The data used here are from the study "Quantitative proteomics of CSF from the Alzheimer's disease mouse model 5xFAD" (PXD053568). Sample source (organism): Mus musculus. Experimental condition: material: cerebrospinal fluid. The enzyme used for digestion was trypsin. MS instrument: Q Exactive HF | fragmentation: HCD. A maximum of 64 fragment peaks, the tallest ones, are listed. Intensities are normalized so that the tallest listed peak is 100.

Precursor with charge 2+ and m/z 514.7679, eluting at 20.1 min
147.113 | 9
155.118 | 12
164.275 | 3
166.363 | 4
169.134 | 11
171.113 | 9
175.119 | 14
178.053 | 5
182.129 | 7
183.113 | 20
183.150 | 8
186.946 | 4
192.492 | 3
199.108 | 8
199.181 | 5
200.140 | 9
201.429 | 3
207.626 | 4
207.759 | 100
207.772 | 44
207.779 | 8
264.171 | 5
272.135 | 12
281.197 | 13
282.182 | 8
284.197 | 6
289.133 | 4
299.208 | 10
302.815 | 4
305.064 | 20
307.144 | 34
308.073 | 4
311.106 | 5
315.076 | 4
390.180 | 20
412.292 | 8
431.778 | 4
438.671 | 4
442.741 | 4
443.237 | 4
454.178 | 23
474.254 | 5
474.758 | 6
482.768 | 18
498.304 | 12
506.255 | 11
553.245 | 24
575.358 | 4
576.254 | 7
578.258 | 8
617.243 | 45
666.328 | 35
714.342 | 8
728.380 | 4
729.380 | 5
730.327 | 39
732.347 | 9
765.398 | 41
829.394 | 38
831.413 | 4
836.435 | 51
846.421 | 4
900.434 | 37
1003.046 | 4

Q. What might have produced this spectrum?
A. KAVLYM[+15.9949]C[+57.0215]K
Chance of being right: 99%

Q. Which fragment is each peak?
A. {"147.113": "y1", "182.129": "b2-H2O", "183.113": "b2-NH3", "200.140": "b2", "281.197": "b3-H2O", "282.182": "b3-NH3", "284.197": "int. AVL", "289.133": "y2-H2O", "299.208": "b3", "307.144": "y2", "390.180": "y3-CH4SO", "412.292": "b4", "454.178": "y3", "482.768": "p-CH4SO++", "506.255": "p-NH3++", "553.245": "y4-CH4SO", "575.358": "b5", "617.243": "y4", "666.328": "y5-CH4SO", "730.327": "y5", "765.398": "y6-CH4SO", "829.394": "y6", "836.435": "y7-CH4SO", "900.434": "y7"}

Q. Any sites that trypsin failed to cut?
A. Missed cleavage count: 1; located after K1.

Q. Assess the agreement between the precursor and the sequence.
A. Calculated m/z: 514.7670; error: +1.7 ppm.